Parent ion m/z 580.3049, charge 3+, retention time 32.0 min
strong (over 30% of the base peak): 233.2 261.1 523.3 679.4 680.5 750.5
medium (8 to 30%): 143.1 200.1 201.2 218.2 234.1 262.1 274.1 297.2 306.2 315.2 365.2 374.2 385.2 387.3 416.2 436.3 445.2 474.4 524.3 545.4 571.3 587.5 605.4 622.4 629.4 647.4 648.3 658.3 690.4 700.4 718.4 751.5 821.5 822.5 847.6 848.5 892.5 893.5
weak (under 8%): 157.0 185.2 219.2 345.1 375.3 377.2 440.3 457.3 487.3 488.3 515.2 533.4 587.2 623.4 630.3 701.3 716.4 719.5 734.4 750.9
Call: FLLASDAEAAAGVSAFAK
Confidence: 99%
Mods: none
Calculated monoisotopic mass: 1737.8938 Da
Mass error: -0.5 ppm
Explained intensity: 65%
Bonds covered: 14 of 17
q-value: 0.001
Protein: SET domain-containing protein (CHLRE_08g368700v5, A0A2K3DH51)
Residues: 419-436
Protein's organism: Chlamydomonas reinhardtii
Stretches of unproven order: F1-L2, S5-D6, A17-K18
Ions assigned:
- 201.2: y2-NH3+
- 218.2: y2+
- 233.2: a2+
- 261.1: b2+
- 365.2: y3+
- 374.2: b3+
- 436.3: y4+
- 445.2: b4+
- 523.3: y5+
- 524.3: y5+ M+1
- 605.4: y6-NH3+
- 622.4: y6+
- 623.4: y6+ M+1
- 629.4: b6-H2O+
- 647.4: b6+
- 679.4: y7+
- 680.5: y7+ M+1
- 690.4: a7+
- 700.4: b7-H2O+
- 718.4: b7+
- 750.5: y8+
- 821.5: y9+
- 822.5: y9+ M+1
- 847.6: b8+
- 848.5: b8+ M+1
- 892.5: y10+
- 893.5: y10+ M+1

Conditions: Taxon: Chlamydomonas reinhardtii. Recorded for this sample: material: cells; genotype: expressing Venus-3xFLAG-tagged chloroplast protein; treatment: anti-FLAG affinity purification; medium: TP medium, air bubbling, 150 umol photons m-2 s-1 light; extract: FLAG pull-down eluate, in-gel tryptic digest. Enzyme: trypsin. Data acquired on Orbitrap Fusion Lumos. Fragment m/z values are accurate only to about 0.5.